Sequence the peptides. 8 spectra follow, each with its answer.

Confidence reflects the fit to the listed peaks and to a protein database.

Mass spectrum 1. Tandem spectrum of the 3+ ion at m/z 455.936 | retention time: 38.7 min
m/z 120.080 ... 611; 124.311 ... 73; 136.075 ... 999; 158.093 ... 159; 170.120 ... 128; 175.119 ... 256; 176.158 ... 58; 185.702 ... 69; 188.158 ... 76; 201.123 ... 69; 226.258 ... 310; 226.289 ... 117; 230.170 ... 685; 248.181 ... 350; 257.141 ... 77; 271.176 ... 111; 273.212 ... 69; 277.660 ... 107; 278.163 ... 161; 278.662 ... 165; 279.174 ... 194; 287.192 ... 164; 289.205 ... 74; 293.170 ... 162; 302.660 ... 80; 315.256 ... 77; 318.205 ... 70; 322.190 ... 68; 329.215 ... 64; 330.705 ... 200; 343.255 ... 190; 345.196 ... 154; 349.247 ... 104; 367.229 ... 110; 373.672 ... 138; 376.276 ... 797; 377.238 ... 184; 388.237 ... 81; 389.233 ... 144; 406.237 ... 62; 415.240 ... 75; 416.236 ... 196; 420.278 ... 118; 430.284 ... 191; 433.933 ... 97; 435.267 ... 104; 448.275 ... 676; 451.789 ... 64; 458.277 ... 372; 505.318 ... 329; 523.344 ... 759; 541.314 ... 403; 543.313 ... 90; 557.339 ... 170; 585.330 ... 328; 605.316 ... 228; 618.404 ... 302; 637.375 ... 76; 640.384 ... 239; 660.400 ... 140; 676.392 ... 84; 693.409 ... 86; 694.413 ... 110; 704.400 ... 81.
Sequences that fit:
1. (tmt)-FAHYLEK(tmt), probability 0.95
Formula: C60[13C]8H102N12[15N]2O15 | Precursor neutral mass: 1364.786 Da
Annotation: 376.276: y1; 505.318: y2; 618.404: y3; 377.238: b1; 448.275: b2; 585.330: b3; 293.170: b3²⁺; 349.247: a1; 420.278: a2; 557.339: a3; 120.080: F immonium; 136.075: Y immonium; 230.170: tag ion

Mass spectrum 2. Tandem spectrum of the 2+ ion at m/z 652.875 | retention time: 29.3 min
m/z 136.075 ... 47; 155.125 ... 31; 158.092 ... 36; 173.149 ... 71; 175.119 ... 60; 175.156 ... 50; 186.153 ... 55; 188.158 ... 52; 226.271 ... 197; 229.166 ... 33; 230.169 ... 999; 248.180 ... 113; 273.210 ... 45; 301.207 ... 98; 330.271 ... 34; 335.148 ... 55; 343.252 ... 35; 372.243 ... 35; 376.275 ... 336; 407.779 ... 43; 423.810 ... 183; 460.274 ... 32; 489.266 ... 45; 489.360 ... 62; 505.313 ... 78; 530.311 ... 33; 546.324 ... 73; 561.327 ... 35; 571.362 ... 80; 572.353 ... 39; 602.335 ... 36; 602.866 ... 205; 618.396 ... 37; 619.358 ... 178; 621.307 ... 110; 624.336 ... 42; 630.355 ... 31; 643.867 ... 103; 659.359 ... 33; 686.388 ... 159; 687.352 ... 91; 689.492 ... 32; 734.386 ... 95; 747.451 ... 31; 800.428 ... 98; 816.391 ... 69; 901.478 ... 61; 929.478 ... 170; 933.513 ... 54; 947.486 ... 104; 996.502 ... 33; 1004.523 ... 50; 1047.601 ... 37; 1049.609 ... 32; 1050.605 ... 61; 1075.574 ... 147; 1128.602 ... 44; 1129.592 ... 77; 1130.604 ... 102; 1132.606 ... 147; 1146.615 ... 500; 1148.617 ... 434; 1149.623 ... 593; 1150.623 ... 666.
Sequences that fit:
1. (tmt)-AAGEELEK(tmt), probability 0.98
Formula: C51[13C]8H99N11[15N]2O19 | Precursor neutral mass: 1303.735 Da
Annotation: 376.275: y1; 505.313: y2; 618.396: y3; 747.451: y4; 933.513: y6; 301.207: b1; 372.243: b2; 687.352: b5; 800.428: b6; 929.478: b7; 273.210: a1; 659.359: a5; 901.478: a7; 643.867: precursor-H2O²⁺; 230.169: tag ion

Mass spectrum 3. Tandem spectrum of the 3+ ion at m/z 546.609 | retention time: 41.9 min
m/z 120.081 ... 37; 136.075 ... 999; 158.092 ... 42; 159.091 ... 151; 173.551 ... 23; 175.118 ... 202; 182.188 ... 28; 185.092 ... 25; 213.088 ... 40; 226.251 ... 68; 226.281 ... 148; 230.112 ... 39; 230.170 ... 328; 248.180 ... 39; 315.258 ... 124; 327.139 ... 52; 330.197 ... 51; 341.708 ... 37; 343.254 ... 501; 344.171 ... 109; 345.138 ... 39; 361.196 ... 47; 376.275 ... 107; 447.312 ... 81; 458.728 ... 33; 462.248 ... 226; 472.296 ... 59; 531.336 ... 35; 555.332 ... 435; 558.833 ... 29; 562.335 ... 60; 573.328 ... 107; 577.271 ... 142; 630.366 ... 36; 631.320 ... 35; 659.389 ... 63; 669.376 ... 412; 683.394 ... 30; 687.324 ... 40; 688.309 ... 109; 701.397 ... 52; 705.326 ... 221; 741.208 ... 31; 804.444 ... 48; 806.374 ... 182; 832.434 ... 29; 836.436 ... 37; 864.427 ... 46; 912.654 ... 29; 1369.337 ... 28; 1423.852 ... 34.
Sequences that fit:
1. (tmt)-LPDNYTQDTWR, probability 0.99
Formula: C70[13C]4H109N18[15N]O23 | Precursor neutral mass: 1636.805 Da
Annotation: 175.118: y1; 361.196: y2; 462.248: y3; 577.271: y4; 705.326: y5; 806.374: y6; 343.254: b1; 555.332: b3; 669.376: b4; 832.434: b5; 158.092: y1-NH3; 344.171: y2-NH3; 687.324: y5-H2O; 688.309: y5-NH3; 315.258: a1; 804.444: a5; 185.092: internal-PD-CO; 213.088: internal-PD; 230.112: internal-TQ; 345.138: internal-TQD; 136.075: Y immonium; 159.091: W immonium; 230.170: tag ion

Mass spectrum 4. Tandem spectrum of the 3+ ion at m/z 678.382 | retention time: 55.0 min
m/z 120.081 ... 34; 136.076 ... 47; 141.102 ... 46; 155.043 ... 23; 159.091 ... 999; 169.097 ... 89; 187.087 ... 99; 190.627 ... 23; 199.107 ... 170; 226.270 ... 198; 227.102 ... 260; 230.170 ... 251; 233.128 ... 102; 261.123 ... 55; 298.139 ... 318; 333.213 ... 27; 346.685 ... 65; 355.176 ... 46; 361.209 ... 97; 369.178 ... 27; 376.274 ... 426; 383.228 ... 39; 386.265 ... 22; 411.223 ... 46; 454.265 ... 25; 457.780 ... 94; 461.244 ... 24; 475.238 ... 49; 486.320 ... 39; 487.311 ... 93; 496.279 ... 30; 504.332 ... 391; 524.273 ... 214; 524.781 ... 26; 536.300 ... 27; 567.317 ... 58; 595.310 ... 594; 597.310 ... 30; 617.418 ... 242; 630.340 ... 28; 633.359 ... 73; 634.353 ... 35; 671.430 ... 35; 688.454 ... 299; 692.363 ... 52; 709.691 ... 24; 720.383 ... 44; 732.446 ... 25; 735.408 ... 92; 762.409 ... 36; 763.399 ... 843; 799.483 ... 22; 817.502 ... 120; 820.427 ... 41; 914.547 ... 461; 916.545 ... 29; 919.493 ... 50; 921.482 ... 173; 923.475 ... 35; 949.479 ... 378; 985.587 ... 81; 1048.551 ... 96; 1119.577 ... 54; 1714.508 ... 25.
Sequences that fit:
1. (tmt)-MYAPAWVAPEALQK(tmt), probability 0.99
Formula: C90[13C]8H151N19[15N]2O23S | Precursor neutral mass: 2032.124 Da
Annotation: 376.274: y1; 504.332: y2; 617.418: y3; 688.454: y4; 817.502: y5; 914.547: y6; 457.780: y6²⁺; 985.587: y7; 361.209: b1; 524.273: b2; 595.310: b3; 692.363: b4; 763.399: b5; 949.479: b6; 1048.551: b7; 1119.577: b8; 486.320: y2-H2O; 487.311: y2-NH3; 671.430: y4-NH3; 799.483: y5-H2O; 333.213: a1; 496.279: a2; 567.317: a3; 735.408: a5; 921.482: a6; 141.102: internal-AP-CO; 169.097: internal-AP; 199.107: internal-PE-CO; 227.102: internal-PE; 298.139: internal-APE; 355.176: internal-PAW; 369.178: internal-APEA; 411.223: internal-PEAL; 136.076: Y immonium; 159.091: W immonium; 230.170: tag ion

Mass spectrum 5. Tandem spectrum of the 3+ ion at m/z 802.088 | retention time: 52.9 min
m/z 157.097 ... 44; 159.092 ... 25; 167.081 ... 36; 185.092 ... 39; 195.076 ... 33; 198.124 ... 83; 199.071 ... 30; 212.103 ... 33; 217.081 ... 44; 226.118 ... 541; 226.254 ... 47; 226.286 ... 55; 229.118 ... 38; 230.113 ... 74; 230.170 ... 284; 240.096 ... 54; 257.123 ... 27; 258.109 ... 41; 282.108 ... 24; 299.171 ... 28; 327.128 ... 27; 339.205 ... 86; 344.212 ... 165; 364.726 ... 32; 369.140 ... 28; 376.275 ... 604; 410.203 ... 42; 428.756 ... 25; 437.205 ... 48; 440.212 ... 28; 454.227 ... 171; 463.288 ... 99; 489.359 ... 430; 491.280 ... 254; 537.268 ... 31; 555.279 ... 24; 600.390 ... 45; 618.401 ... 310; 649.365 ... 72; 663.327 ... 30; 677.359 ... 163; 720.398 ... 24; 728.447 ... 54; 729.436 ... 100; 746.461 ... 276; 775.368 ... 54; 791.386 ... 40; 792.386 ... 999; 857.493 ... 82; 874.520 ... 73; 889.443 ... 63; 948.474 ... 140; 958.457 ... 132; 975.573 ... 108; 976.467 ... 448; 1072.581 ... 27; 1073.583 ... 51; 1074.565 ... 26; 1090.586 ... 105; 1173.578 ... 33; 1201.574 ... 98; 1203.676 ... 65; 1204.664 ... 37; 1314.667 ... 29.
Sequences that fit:
1. (tmt)-NFWDPSPQLDTQQEIK(tmt), probability 0.99
Formula: C103[13C]8H168N24[15N]2O33 | Precursor neutral mass: 2403.242 Da
Annotation: 376.275: y1; 489.359: y2; 618.401: y3; 746.461: y4; 874.520: y5; 975.573: y6; 1090.586: y7; 1203.676: y8; 344.212: b1; 491.280: b2; 677.359: b3; 792.386: b4; 889.443: b5; 976.467: b6; 1201.574: b8; 1314.667: b9; 600.390: y3-H2O; 728.447: y4-H2O; 729.436: y4-NH3; 364.726: y4-H2O²⁺; 857.493: y5-NH3; 428.756: y5-H2O²⁺; 1072.581: y7-H2O; 958.457: b6-H2O; 463.288: a2; 649.365: a3; 948.474: a6; 157.097: internal-PS-CO; 167.081: internal-PS-H2O; 185.092: internal-PS; 198.124: internal-PQ-CO; 199.071: internal-DT-H2O; 212.103: internal-TQ-H2O; 217.081: internal-DT; 226.118: internal-PQ; 229.118: internal-LD; 230.113: internal-TQ; 240.096: internal-QE-H2O; 257.123: internal-QQ; 258.109: internal-QE; 410.203: internal-PSPQ; 454.227: internal-PQLD; 555.279: internal-PQLDT; 159.092: W immonium; 230.170: tag ion

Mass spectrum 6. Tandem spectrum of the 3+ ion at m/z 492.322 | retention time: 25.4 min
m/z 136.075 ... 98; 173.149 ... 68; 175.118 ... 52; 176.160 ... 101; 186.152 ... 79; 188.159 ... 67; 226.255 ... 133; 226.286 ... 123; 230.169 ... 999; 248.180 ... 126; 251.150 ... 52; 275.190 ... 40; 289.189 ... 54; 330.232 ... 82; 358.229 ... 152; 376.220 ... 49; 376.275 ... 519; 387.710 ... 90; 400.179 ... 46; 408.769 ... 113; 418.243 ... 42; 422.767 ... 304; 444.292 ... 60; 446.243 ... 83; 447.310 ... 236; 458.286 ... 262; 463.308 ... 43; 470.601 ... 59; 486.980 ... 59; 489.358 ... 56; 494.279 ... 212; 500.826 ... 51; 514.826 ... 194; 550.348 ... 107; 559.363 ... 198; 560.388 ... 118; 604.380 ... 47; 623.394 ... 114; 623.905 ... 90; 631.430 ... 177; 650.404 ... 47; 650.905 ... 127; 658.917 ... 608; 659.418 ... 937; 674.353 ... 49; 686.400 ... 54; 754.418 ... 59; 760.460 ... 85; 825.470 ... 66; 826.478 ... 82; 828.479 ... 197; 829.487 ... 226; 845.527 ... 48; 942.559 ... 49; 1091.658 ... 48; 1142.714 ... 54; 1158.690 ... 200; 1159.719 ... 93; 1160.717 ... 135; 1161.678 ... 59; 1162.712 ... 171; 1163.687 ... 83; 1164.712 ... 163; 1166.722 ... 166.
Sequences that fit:
1. (tmt)-QK(tmt)EALAK(tmt), probability 0.95
Formula: C58[13C]12H122N13[15N]3O17 | Precursor neutral mass: 1473.944 Da
Annotation: 376.275: y1; 447.310: y2; 560.388: y3; 631.430: y4; 559.363: y6²⁺; 358.229: b1; 422.767: b3²⁺; 458.286: b4²⁺; 514.826: b5²⁺; 550.348: b6²⁺; 330.232: a1; 230.169: tag ion

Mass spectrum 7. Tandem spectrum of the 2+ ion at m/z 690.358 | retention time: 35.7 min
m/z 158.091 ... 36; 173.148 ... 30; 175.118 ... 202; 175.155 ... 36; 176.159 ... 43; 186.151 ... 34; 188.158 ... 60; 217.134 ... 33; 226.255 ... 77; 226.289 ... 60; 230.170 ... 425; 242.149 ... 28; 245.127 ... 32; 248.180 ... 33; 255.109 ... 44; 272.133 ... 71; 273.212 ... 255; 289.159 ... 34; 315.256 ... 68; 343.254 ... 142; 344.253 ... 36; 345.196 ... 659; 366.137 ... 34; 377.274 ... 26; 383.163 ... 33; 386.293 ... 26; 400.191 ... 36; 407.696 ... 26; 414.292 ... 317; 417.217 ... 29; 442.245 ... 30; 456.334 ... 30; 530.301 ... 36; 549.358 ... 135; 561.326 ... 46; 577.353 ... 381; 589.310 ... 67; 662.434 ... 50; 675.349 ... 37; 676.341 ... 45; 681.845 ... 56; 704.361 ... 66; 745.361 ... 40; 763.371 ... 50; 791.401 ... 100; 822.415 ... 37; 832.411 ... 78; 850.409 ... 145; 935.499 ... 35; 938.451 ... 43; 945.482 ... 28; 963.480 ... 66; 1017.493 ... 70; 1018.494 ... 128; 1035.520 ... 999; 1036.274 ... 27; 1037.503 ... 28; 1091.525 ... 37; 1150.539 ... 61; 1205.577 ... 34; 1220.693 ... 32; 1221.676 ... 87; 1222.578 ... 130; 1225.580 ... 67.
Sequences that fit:
1. (tmt)-DPFSSSLQNR, probability 0.99
Formula: C56[13C]4H95N16[15N]O20 | Precursor neutral mass: 1378.701 Da
Annotation: 175.118: y1; 289.159: y2; 417.217: y3; 530.301: y4; 704.361: y6; 791.401: y7; 938.451: y8; 1035.520: y9; 345.196: b1; 442.245: b2; 589.310: b3; 676.341: b4; 763.371: b5; 850.409: b6; 963.480: b7; 1091.525: b8; 1205.577: b9; 158.091: y1-NH3; 272.133: y2-NH3; 400.191: y3-NH3; 1017.493: y9-H2O; 1018.494: y9-NH3; 745.361: b5-H2O; 832.411: b6-H2O; 945.482: b7-H2O; 561.326: a3; 822.415: a6; 935.499: a7; 681.845: precursor-NH3²⁺; 242.149: internal-LQ; 245.127: internal-PF; 230.170: tag ion

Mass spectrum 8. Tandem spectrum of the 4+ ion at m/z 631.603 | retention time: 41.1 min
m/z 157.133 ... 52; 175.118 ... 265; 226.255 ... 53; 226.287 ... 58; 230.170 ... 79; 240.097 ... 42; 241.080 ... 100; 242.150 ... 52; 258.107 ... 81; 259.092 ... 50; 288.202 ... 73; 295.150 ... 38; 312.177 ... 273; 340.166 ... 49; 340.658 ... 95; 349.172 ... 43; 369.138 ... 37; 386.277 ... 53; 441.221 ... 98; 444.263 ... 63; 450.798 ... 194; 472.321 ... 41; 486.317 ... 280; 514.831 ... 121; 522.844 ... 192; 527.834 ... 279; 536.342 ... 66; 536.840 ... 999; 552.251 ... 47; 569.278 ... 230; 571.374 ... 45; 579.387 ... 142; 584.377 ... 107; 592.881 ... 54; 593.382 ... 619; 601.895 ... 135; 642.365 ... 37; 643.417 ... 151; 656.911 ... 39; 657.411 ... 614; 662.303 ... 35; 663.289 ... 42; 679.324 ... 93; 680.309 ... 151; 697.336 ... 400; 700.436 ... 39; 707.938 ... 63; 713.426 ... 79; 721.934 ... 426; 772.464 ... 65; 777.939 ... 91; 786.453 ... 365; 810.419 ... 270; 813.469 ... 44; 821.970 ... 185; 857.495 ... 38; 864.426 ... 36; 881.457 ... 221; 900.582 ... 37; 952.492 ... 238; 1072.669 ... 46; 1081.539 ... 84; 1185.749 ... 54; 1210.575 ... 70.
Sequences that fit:
1. (tmt)-AK(tmt)LEATLQEEAAIQQEHR, probability 0.99
Formula: C103[13C]8H185N29[15N]2O35 | Precursor neutral mass: 2522.383 Da
Annotation: 175.118: y1; 312.177: y2; 441.221: y3; 569.278: y4; 697.336: y5; 349.172: y5²⁺; 810.419: y6; 881.457: y7; 952.492: y8; 1081.539: y9; 1210.575: y10; 386.277: b3²⁺; 900.582: b4; 450.798: b4²⁺; 486.317: b5²⁺; 1072.669: b6; 536.840: b6²⁺; 1185.749: b7; 593.382: b7²⁺; 657.411: b8²⁺; 721.934: b9²⁺; 786.453: b10²⁺; 821.970: b11²⁺; 857.495: b12²⁺; 295.150: y2-NH3; 552.251: y4-NH3; 679.324: y5-H2O; 680.309: y5-NH3; 340.166: y5-H2O²⁺; 340.658: y5-NH3²⁺; 864.426: y7-NH3; 527.834: b6-H2O²⁺; 584.377: b7-H2O²⁺; 713.426: b9-NH3²⁺; 777.939: b10-NH3²⁺; 240.097: internal-QE-H2O; 241.080: internal-EE-H2O; 242.150: internal-LQ; 258.107: internal-QE; 259.092: internal-EE; 230.170: tag ion

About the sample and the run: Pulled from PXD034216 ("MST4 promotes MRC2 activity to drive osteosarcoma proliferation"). The sample comes from Homo sapiens. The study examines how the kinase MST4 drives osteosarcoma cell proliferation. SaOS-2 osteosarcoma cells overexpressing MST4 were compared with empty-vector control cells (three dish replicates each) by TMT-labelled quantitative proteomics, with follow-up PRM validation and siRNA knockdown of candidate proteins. Sample conditions: strain: SaOS-2; material: osteosarcoma cells; tmt mix: MST4 overexpression and empty vector control, three replicates each. The proteins were cleaved with trypsin. The instrument was Orbitrap Fusion, and the fragmentation method was HCD.